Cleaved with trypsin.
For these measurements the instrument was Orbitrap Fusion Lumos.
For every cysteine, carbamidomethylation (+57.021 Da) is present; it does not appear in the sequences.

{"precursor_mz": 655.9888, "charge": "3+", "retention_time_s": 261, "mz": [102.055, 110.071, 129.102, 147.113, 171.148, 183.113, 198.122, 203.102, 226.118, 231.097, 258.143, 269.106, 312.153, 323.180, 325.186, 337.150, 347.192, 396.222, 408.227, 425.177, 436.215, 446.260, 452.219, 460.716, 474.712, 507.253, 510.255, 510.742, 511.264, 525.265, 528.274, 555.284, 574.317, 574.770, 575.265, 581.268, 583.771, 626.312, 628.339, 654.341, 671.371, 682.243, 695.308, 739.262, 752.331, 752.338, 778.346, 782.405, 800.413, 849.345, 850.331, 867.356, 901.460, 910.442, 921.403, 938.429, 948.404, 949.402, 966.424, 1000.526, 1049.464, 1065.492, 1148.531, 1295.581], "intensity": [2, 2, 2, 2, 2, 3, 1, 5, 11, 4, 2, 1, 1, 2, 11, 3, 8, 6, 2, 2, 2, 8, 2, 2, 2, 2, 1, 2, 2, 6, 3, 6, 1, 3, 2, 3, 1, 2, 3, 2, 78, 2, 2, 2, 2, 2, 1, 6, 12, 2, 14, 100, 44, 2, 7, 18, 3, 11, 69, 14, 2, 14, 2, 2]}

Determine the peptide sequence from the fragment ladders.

The precursor sits at m/z 655.9888 with charge 3+, so the neutral mass is 1964.945 Da.

y series from the C-terminal end, starting value H2O + H+ (19.018):
y1 147.113: +128.095 = K
y3 347.192: +200.079 = possibly A + E (order not shown)
y4 446.260: +99.068 = V
y5 574.317: +128.057 = Q
y6 671.371: +97.054 = P
y7 800.413: +129.042 = E
y8 901.460: +101.047 = T
y9 1000.526: +99.066 = V
How far from the last y ion to MH+? 965.43 = unidentified residues

In the b series, reading runs from the N-terminus and begins at a proton (1.007):
b? 323.180: +322.173 = unidentified residues
b? 452.219: +129.039 = E
b? 581.268: +129.049 = E
b? 695.308: +114.040 = N
b? 752.331: +57.023 = G
b? 867.356: +115.025 = D
b? 966.424: +99.068 = V
b? 1065.492: +99.068 = V
b? 1295.581: +230.089 = possibly E + T, or M + V (order not shown)

What the steps support is [gap 322.173]EENGDVVTEPQV[gap 200.079]K; they leave the rest open.

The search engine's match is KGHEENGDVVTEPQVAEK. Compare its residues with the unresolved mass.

Gap 322.173 -> KGH (322.175)
Gap 200.079 -> AE (200.080)
Its calculated mass is 1964.944 Da, and the precursor gives 1964.945.

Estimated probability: 99%
Peaks accounted for: immonium E 102.055, immonium H 110.071, y1-H2O 129.102, y1 147.113, internal PQ-CO 198.122, internal TE-CO 203.102, internal PQ 226.118, internal TE 231.097, y2-H2O 258.143, b3 323.180, internal PQV 325.186, y3 347.192, internal PQVA 396.222, b8-H2O^2+ 425.177, y4 446.260, b4 452.219, b9-H2O^2+ 474.712, internal PQVAE 525.265, y5 574.317, b11-H2O^2+ 574.770, b11-NH3^2+ 575.265, b5 581.268, b11^2+ 583.771, y6-NH3 654.341, y6 671.371, b6 695.308, b7 752.331, b14-NH3^2+ 752.338, y7-H2O 782.405, y7 800.413, b8-H2O 849.345, b8-NH3 850.331, b8 867.356, y8 901.460, a9 938.429, b9-NH3 949.402, b9 966.424, y9 1000.526, b10 1065.492, b11-H2O 1148.531, b12 1295.581